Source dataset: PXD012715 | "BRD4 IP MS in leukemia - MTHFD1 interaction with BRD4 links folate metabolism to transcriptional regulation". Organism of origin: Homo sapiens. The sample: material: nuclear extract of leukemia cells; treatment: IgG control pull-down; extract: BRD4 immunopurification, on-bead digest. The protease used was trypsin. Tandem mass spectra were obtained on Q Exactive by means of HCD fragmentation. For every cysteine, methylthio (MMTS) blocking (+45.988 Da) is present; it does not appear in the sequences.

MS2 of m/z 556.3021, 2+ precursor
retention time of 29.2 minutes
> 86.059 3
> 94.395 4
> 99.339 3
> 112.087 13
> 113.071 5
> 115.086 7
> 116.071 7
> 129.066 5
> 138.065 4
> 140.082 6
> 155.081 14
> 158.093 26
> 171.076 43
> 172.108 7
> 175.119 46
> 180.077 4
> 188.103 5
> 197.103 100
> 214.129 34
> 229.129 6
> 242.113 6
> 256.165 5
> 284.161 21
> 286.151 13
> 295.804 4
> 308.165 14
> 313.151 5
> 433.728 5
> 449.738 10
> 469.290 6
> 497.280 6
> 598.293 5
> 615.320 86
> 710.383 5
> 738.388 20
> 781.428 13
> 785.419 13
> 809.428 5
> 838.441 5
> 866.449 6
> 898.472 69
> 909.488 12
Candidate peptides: {"GRP[Oxidation]GLP[Oxidation]GAAGAR": "fair, 75%", "another sequence or form": "speculative, 25%"}
Observed mass: 1110.590 Da
Peak annotations:
> 86.059 3 [?]
> 94.395 4 [?]
> 99.339 3 [?]
> 112.087 13 [imm. R-NH3]
> 113.071 5 [?]
> 115.086 7 [?]
> 116.071 7 [?]
> 129.066 5 [internal GA]
> 138.065 4 [?]
> 140.082 6 [?]
> 155.081 14 [?]
> 158.093 26 [y1-NH3]
> 171.076 43 [internal P[Oxidation]G]
> 172.108 7 [?]
> 175.119 46 [y1]
> 180.077 4 [?]
> 188.103 5 [?]
> 197.103 100 [b2-NH3]
> 214.129 34 [b2]
> 229.129 6 [y2-NH3]
> 242.113 6 [internal P[Oxidation]GA]
> 256.165 5 [?]
> 284.161 21 [internal P[Oxidation]GL]
> 286.151 13 [y3-NH3]
> 295.804 4 [?]
> 308.165 14 [y7++]
> 313.151 5 [internal P[Oxidation]GAA]
> 433.728 5 [b10++]
> 449.738 10 [y10++]
> 469.290 6 [a5]
> 497.280 6 [b5]
> 598.293 5 [y7-NH3]
> 615.320 86 [y7]
> 710.383 5 [?]
> 738.388 20 [b8]
> 781.428 13 [a9]
> 785.419 13 [y9]
> 809.428 5 [b9]
> 838.441 5 [?]
> 866.449 6 [b10]
> 898.472 69 [y10]
> 909.488 12 [?]